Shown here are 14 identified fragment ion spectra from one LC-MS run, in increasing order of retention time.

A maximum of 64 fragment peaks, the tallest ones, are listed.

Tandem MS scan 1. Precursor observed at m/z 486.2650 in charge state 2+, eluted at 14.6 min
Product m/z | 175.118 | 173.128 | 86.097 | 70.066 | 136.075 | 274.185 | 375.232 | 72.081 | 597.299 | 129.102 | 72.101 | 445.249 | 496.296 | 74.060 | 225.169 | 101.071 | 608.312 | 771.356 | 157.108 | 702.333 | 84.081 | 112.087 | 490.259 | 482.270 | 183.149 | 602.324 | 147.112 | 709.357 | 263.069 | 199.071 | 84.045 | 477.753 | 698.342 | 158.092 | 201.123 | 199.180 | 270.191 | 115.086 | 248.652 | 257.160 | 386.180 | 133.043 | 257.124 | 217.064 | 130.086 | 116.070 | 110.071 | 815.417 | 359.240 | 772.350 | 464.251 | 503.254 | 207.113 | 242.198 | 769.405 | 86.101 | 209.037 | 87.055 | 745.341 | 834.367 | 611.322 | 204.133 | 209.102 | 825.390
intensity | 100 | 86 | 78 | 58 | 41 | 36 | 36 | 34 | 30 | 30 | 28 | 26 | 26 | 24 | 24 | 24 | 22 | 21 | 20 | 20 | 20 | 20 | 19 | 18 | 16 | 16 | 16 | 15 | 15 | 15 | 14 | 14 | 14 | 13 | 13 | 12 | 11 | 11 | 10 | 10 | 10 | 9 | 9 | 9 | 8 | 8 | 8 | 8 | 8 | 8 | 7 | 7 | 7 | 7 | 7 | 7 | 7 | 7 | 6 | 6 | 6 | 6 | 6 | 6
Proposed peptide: RLPDDTVR (firm, 99%)
Elemental formula: C40H70N14O14 | Intensity explained: 54% | Protein's organism: Nitrospira moscoviensis | Measured neutral mass: 970.515 Da
Marked peaks:
70.07  immonium P
72.08  immonium V
74.06  immonium T
86.10  immonium L/I
112.09  immonium R-NH3
157.11  y1-H2O
158.09  y1-NH3
173.13  int. TV-CO
175.12  y1
201.12  int. TV
242.20  a2
257.16  y2-NH3
270.19  b2
274.19  y2
375.23  y3
477.75  precursor-NH3²⁺
482.27  b4
490.26  y4
597.30  b5
698.34  b6
702.33  y6
815.42  y7

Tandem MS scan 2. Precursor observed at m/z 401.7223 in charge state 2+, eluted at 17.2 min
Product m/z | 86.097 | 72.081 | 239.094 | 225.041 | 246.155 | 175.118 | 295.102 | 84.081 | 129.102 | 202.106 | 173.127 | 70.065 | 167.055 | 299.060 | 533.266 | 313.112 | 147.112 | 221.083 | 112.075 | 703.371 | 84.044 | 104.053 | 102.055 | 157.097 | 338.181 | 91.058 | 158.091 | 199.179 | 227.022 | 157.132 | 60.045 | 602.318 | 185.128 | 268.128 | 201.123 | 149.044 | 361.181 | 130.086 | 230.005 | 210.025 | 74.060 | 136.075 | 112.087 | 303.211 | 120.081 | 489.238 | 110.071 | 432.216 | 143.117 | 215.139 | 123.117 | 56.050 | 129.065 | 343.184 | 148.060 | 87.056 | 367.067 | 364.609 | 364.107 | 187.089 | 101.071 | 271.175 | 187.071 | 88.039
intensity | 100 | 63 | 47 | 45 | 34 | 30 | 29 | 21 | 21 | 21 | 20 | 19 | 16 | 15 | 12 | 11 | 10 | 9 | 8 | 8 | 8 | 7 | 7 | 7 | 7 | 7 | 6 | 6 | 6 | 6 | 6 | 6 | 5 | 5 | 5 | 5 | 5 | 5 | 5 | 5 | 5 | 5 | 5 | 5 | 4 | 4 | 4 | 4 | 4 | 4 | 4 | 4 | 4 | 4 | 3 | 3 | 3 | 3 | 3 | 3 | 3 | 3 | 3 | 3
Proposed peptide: VGLTADAR (firm, 99%)
Elemental formula: C33H59N11O12 | Intensity explained: 41% | Protein's organism: Nitrospira moscoviensis | Measured neutral mass: 801.430 Da
Marked peaks:
72.08  immonium V
74.06  immonium T
86.10  immonium L/I
88.04  immonium D
112.09  immonium R-NH3
129.10  a2
157.10  b2
158.09  y1-NH3
175.12  y1
246.16  y2
343.18  y7-H2O²⁺
361.18  y3
432.22  y4
533.27  y5
703.37  y7

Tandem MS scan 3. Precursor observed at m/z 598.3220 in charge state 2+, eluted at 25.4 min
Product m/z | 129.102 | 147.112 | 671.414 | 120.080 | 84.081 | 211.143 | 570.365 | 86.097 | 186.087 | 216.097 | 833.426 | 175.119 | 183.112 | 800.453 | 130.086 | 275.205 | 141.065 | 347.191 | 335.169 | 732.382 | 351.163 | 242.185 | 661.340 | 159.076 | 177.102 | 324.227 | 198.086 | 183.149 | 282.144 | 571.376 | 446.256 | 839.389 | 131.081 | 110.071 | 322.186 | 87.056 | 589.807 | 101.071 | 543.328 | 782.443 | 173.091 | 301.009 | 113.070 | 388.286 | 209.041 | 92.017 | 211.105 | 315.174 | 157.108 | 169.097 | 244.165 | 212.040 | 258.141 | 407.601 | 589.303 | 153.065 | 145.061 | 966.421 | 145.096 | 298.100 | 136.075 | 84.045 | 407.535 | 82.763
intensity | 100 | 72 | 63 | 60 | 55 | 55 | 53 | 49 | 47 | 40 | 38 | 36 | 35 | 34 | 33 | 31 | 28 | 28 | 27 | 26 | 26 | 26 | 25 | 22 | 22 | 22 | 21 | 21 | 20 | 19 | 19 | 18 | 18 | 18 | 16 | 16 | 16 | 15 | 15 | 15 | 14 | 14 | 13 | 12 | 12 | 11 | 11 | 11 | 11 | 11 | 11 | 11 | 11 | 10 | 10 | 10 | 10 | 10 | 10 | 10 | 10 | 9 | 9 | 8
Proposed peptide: (-17.03)-QVANETGRPLK (firm, 99%)
Elemental formula: C51H86N16O17 | Intensity explained: 42% | Protein's organism: Nitrospira moscoviensis | Measured neutral mass: 1194.629 Da
Marked peaks:
84.05  a1
84.08  immonium K-NH3
86.10  immonium L/I
87.06  immonium N
101.07  immonium Q
129.10  y1-H2O
130.09  y1-NH3
147.11  y1
183.11  a2
211.11  b2
242.19  y2-H2O
282.14  b3
315.17  int. TGR
570.37  y5
589.81  precursor-NH3²⁺
671.41  y6
782.44  y7-H2O
800.45  y7
839.39  b8
Probable second peptide in the scan: ASGFTASQVAEK (2+), giving b2 159.08, b3 216.10, y3 347.19, y4 446.26, y6 661.34, y7 732.38, y8 833.43

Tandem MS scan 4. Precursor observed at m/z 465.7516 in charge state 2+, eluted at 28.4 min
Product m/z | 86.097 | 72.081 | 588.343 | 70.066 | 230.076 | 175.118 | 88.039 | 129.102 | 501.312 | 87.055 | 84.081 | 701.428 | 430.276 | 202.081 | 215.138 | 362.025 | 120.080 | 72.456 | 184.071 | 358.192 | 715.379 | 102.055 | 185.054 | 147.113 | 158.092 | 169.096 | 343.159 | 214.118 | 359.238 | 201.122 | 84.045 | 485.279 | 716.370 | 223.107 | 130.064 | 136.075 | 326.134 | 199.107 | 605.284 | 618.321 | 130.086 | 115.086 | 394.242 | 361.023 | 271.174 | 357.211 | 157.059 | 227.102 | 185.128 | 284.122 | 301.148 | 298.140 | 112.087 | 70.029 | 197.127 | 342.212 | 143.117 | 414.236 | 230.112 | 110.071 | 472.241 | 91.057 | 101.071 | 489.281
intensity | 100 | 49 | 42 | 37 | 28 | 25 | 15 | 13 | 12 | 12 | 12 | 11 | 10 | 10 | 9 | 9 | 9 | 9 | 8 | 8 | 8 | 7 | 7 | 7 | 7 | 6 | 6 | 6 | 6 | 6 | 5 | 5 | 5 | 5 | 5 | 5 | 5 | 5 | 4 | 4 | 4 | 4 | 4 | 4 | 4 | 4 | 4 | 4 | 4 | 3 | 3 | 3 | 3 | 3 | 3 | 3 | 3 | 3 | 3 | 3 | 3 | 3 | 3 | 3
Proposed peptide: NDLSAAAIR (firm, 99%)
Elemental formula: C38H67N13O14 | Intensity explained: 51% | Protein's organism: Nitrospira moscoviensis | Measured neutral mass: 929.489 Da
Marked peaks:
86.10  immonium L/I
87.06  a1
88.04  immonium D
112.09  immonium R-NH3
158.09  y1-NH3
175.12  y1
185.13  int. AI
201.12  int. LS
202.08  a2
214.12  int. AAA
230.08  b2
230.11  int. SAA
271.17  y2-NH3
301.15  int. SAAA
326.13  b3-NH3
342.21  y3-NH3
343.16  b3
359.24  y3
430.28  y4
501.31  y5
588.34  y6
701.43  y7

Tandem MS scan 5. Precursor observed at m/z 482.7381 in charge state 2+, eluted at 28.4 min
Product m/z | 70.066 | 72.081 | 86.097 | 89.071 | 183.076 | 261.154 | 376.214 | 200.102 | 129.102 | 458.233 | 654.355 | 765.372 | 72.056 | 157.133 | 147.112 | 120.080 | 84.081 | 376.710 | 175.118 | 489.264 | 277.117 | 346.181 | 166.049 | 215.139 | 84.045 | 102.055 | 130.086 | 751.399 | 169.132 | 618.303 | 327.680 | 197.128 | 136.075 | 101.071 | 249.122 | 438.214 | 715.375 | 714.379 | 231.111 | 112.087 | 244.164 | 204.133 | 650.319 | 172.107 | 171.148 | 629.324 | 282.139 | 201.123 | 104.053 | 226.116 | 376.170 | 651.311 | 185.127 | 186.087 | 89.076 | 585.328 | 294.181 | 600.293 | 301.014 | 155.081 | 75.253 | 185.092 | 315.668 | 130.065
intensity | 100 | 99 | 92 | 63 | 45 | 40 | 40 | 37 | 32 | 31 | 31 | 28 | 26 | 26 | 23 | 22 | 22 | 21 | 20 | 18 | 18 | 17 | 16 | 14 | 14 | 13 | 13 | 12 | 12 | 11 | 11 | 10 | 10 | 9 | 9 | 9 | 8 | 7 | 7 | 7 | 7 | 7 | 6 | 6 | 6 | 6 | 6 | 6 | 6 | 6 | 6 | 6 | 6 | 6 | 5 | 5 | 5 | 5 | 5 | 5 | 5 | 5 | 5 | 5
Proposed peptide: AQFEIDGGK (firm, 99%)
Elemental formula: C42H65N11O15 | Intensity explained: 38% | Protein's organism: Nitrospira moscoviensis | Measured neutral mass: 963.462 Da
Marked peaks:
84.05  immonium E-H2O
84.08  immonium K-NH3
86.10  immonium L/I
101.07  immonium Q
102.06  immonium E
120.08  immonium F
129.10  y1-H2O
130.09  y1-NH3
147.11  y1
172.11  a2
183.08  b2-NH3
200.10  b2
204.13  y2
261.15  y3
438.21  y8-H2O²⁺
489.26  y5
600.29  y6-H2O
618.30  y6
765.37  y7

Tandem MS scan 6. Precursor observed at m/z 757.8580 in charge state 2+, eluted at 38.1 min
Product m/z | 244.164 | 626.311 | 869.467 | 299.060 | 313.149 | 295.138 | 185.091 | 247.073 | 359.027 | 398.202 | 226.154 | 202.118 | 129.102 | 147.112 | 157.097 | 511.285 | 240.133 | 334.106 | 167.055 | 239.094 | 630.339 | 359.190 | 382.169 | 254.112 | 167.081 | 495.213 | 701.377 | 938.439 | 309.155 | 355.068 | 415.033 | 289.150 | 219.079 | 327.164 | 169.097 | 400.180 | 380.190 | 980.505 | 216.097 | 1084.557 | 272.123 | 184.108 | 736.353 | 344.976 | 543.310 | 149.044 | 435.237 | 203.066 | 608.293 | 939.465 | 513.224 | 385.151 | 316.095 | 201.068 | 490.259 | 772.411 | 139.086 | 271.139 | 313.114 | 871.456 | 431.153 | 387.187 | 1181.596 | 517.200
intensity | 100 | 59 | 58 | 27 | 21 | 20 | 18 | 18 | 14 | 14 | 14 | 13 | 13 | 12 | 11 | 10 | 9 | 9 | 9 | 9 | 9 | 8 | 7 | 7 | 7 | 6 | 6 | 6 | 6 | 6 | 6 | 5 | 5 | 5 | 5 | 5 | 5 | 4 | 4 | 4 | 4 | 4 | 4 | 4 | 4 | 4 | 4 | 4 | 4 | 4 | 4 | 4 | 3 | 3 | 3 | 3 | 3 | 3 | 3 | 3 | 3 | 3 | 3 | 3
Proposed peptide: MDSPSQPAASAIDPK (firm, 99%)
Elemental formula: C63H103N17O24S | Intensity explained: 74% | Protein's organism: Nitrospira moscoviensis | Measured neutral mass: 1513.701 Da
Marked peaks:
129.10  y1-H2O
147.11  y1
157.10  int. SP-CO
167.08  int. SP-H2O
169.10  int. PA
185.09  int. SP
203.07  int. DS
216.10  int. SQ
219.08  a2
226.15  y2-H2O
240.13  int. PAA
244.16  y2
247.07  b2
254.11  int. SPS-H2O
272.12  int. SPS
295.14  int. PSQ-H2O
313.15  int. PSQ
316.10  b3-H2O
327.16  int. PAAS
334.11  b3
359.19  y3
387.19  int. SAID
398.20  int. PAASA
400.18  int. SPSQ
431.15  b4
435.24  y9²⁺
490.26  y10-H2O²⁺
511.29  int. PAASAI
543.31  y5
626.31  y13-NH3²⁺
630.34  y6
701.38  y7
772.41  y8
869.47  y9
980.51  y10-NH3
1084.56  y11

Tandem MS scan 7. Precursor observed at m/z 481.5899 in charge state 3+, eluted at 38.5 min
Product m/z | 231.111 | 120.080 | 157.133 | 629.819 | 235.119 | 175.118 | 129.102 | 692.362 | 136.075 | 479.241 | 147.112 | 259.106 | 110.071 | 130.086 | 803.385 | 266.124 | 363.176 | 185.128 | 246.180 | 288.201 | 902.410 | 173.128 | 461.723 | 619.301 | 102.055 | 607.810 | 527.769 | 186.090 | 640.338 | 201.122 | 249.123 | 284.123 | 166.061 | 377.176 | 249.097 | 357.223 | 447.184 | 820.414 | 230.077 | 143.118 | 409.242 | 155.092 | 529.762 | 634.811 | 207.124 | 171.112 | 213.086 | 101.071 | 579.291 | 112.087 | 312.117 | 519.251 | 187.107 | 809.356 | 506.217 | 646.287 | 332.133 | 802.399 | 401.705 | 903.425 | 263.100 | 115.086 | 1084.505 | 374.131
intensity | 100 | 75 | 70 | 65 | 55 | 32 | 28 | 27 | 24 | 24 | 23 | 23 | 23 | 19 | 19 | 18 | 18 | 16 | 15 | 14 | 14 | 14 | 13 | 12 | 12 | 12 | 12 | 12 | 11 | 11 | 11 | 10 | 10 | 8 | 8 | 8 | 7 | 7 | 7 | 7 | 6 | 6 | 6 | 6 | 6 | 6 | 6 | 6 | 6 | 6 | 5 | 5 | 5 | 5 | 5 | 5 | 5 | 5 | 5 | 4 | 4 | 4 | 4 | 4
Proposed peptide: AITVRPADLESDR (firm, 99%)
Elemental formula: C60H103N19O22 | Intensity explained: 27% | Protein's organism: Nitrospira moscoviensis | Measured neutral mass: 1441.748 Da
Marked peaks:
102.06  immonium E
112.09  immonium R-NH3
157.13  a2
175.12  y1
185.13  b2
284.12  int. PAD
357.22  int. TVR
377.18  y3
506.22  y4
529.76  y9²⁺
579.29  y10²⁺
619.30  y5
629.82  y11²⁺
902.41  y8

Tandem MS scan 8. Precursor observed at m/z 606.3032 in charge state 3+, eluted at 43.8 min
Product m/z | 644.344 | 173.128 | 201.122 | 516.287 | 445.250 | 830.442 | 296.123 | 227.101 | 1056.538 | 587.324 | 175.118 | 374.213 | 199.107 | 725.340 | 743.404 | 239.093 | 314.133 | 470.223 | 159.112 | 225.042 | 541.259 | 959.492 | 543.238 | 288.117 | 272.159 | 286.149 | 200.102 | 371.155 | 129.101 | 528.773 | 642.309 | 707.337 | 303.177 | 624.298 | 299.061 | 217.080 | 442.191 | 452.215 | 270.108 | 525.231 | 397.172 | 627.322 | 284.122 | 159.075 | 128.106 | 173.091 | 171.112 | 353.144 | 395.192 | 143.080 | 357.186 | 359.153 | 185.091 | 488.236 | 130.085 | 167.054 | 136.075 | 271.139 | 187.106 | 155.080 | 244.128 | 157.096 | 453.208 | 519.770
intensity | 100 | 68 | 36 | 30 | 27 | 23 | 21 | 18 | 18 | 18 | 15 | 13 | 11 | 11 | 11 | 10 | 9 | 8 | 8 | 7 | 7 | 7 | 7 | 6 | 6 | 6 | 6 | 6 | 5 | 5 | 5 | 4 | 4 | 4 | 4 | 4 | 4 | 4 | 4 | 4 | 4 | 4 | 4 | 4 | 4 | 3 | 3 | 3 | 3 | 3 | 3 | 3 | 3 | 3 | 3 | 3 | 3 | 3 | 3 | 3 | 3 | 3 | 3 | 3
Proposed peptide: TVASEATTPESVGAAAAQR (firm, 99%)
Elemental formula: C74H125N23O30 | Intensity explained: 83% | Protein's organism: Nitrospira moscoviensis | Measured neutral mass: 1815.888 Da
Marked peaks:
129.10  int. VG-CO
143.08  int. AA
155.08  int. AT-H2O
157.10  int. VG
159.08  int. AS
159.11  int. SV-CO
171.11  int. VA
173.09  int. AT
173.13  a2
175.12  y1
187.11  int. SV
199.11  int. TP
200.10  int. AQ
201.12  b2
217.08  int. SE
227.10  int. PE
244.13  int. SVG
270.11  int. ASE-H2O
271.14  int. AAQ
272.16  b3
286.15  y2-NH3
288.12  int. ASE
296.12  int. PES-H2O
303.18  y2
314.13  int. PES
357.19  y3-NH3
359.15  int. ASEA
374.21  y3
445.25  y4
470.22  b5-H2O
488.24  b5
516.29  y5
519.77  y11-H2O²⁺
528.77  y11²⁺
541.26  b6-H2O
587.32  y6
627.32  y7-NH3
642.31  b7-H2O
644.34  y7
830.44  y9
959.49  y10
1056.54  y11

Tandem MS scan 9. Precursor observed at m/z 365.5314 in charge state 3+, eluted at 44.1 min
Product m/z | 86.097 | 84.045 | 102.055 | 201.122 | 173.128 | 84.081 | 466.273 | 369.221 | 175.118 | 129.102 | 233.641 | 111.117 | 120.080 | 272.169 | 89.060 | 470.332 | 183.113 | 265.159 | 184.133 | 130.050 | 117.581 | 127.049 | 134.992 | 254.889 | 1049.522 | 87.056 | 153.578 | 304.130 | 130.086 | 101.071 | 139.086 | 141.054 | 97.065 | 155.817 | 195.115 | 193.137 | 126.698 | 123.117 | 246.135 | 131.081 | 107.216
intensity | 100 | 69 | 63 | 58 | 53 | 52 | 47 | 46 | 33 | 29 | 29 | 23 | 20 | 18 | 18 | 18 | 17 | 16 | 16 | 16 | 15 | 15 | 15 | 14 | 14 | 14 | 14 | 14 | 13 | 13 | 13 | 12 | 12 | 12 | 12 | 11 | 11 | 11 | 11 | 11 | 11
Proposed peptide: SLADLEPPPR (firm, 99%)
Elemental formula: C48H79N13O16 | Intensity explained: 53% | Protein's organism: Nitrospira moscoviensis | Measured neutral mass: 1093.572 Da
Marked peaks:
84.05  immonium E-H2O
86.10  immonium L/I
102.06  immonium E
173.13  a2
175.12  y1
183.11  b2-H2O
201.12  b2
233.64  y4²⁺
272.17  y2
369.22  y3
466.27  y4

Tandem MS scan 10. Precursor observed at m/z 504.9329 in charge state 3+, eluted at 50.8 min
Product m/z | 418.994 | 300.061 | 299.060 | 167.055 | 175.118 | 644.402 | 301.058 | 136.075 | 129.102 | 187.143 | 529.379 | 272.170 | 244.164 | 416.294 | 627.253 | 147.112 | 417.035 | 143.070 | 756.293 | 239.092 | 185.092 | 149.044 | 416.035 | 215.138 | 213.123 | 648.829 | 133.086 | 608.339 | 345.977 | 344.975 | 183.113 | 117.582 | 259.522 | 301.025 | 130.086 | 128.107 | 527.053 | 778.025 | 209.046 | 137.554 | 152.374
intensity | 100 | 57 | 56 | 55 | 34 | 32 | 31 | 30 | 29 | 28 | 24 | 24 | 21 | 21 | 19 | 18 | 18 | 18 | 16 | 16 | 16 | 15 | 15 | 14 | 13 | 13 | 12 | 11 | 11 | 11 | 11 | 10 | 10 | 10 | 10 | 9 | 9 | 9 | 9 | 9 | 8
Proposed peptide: PPSESEELDLLKR (firm, 99%)
Elemental formula: C65H109N17O24 | Intensity explained: 17% | Protein's organism: Nitrospira moscoviensis | Measured neutral mass: 1511.777 Da
Marked peaks:
175.12  y1
416.29  y3
529.38  y4
627.25  b6
644.40  y5
756.29  b7

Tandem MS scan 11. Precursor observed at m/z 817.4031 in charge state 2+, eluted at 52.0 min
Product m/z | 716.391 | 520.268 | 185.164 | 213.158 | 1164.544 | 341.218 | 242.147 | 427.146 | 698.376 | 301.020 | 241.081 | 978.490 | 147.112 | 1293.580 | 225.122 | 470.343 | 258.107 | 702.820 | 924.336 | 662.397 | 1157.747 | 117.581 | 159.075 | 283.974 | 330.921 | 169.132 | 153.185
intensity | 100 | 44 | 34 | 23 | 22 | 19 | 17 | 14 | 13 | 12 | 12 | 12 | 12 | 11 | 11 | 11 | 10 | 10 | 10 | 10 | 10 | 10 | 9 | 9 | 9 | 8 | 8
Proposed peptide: VLQEGEFDPVGGSATK (good, 90%)
Elemental formula: C71H112N18O26 | Intensity explained: 72% | Protein's organism: Nitrospira moscoviensis | Measured neutral mass: 1632.792 Da
Marked peaks:
147.11  y1
159.08  int. SA
185.16  a2
213.16  b2
242.15  int. LQ
258.11  int. QE
341.22  b3
520.27  y6
698.38  y8-H2O
702.82  y14-NH3²⁺
716.39  y8
978.49  y10
1164.54  y12
1293.58  y13

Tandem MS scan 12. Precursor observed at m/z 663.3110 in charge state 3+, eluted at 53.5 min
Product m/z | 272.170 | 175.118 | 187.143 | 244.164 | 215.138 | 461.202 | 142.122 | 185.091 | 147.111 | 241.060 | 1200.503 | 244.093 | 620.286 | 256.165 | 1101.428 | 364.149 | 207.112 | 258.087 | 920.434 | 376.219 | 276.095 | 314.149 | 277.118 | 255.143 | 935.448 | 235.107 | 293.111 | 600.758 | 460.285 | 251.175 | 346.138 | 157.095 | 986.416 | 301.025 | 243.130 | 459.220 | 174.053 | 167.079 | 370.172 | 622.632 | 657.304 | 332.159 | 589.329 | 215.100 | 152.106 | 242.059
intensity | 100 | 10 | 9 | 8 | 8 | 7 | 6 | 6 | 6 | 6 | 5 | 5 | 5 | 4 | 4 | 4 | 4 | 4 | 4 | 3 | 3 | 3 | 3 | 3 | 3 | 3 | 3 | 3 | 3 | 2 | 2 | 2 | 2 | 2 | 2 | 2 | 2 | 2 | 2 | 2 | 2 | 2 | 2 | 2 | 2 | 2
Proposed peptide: LTPSFEIVDDEEHQSNK (good, 90%)
Elemental formula: C85H130N22O33 | Intensity explained: 15% | Protein's organism: Nitrospira moscoviensis | Measured neutral mass: 1986.911 Da
Marked peaks:
147.11  y1
187.14  a2
215.14  b2
459.22  y4-NH3
600.76  y10²⁺
657.30  y11²⁺
986.42  y8
1101.43  y9
1200.50  y10

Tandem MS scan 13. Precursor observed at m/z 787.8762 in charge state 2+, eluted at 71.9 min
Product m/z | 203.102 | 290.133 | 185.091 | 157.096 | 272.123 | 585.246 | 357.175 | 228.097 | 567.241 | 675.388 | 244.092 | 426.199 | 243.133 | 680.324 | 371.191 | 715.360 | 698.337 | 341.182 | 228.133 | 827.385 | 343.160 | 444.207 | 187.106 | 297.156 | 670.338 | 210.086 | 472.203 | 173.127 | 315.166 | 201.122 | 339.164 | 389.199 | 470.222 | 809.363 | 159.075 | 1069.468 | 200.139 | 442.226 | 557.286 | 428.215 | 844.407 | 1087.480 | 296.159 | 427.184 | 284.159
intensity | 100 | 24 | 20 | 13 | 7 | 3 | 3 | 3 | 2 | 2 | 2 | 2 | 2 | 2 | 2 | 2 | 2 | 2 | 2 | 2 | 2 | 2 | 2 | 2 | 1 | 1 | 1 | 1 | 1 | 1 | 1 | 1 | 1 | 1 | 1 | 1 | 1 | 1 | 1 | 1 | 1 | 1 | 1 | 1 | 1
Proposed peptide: GTSLENLEADGVVSPS (good, 90%)
Elemental formula: C65H107N17O28 | Intensity explained: 90% | Protein's organism: Nitrospira moscoviensis | Measured neutral mass: 1573.738 Da
Marked peaks:
157.10  int. GV
159.08  b2
173.13  int. SL-CO
185.09  y2-H2O
187.11  int. VS
200.14  int. NL-CO
201.12  int. SL
203.10  y2
228.10  b3-H2O
228.13  int. NL
243.13  int. LE
244.09  int. EN
272.12  y3-H2O
284.16  int. VSP
290.13  y3
339.16  int. LEN-H2O
341.18  b4-H2O
343.16  int. ADGV
357.18  int. LEN
371.19  y4-H2O
389.20  y4
444.21  int. SLEN
470.22  b5-H2O
585.25  b6-NH3
698.34  b7-NH3
715.36  b7
827.39  b8-NH3
844.41  b8
1069.47  b11-H2O
1087.48  b11

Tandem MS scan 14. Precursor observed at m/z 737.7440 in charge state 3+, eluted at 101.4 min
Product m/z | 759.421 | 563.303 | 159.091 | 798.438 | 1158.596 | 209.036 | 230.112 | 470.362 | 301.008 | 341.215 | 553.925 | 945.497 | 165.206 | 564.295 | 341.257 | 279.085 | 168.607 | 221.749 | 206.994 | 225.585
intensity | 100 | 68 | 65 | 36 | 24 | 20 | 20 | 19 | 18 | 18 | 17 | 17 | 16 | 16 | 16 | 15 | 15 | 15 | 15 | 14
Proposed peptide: TQEVIQVIIEIWPVPPGHR (good, 90%)
Elemental formula: C103H163N27O27 | Intensity explained: 60% | Protein's organism: Nitrospira moscoviensis | Measured neutral mass: 2210.210 Da
Marked peaks:
159.09  immonium W
230.11  b2
341.22  int. VIQ
563.30  y5
759.42  y7
798.44  b7
945.50  y8

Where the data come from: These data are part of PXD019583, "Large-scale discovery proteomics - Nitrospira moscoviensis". The sample originates from Nitrospira moscoviensis. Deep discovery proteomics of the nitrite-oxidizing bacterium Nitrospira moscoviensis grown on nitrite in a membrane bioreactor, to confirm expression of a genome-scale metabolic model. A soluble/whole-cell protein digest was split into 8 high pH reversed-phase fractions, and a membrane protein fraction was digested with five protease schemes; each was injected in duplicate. Recorded for this sample: run type: fraction series; strain: M-1; genome: NZ_CP011801.1; material: cells; medium: NOB mineral salts medium with nitrite; setting: membrane bioreactor, steady state; extract: soluble protein fraction, high pH reversed-phase fractionated; fraction: high pH fraction 2. The proteins had been digested by trypsin. For these measurements the instrument was Q Exactive.